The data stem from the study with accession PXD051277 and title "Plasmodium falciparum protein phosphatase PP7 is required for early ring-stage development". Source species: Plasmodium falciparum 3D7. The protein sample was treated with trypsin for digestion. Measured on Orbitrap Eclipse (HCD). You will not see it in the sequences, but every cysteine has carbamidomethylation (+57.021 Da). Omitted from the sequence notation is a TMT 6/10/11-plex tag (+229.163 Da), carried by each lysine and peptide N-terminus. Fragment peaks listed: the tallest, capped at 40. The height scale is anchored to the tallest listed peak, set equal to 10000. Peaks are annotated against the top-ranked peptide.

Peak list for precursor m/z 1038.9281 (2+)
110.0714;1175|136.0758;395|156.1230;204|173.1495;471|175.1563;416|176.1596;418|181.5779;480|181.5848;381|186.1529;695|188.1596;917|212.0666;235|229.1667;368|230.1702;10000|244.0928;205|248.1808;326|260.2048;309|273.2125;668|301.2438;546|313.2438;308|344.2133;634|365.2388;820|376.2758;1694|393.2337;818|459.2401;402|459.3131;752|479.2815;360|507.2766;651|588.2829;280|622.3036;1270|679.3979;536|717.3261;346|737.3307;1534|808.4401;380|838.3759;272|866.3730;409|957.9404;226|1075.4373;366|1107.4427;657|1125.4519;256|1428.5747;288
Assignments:
376.2758 → y1 +K
393.2337 → b1 +Y
507.2766 → b2 +N
622.3036 → b3 +D
737.3307 → b4 +D
866.3730 → b5 +E
1125.4519 → b8 +GSD
459.3131 → y2-CH4SO
1107.4427 → b8-H2O
365.2388 → a1
479.2815 → a2
838.3759 → a5
136.0758 → immonium Y
230.1702 → tag ion
Proposed peptide: YNDDEGSDEGY[Phospho]M[Oxidation]K [moderate]; alternatively YNDDEGS[Phospho]DEGYM[Oxidation]K [very low]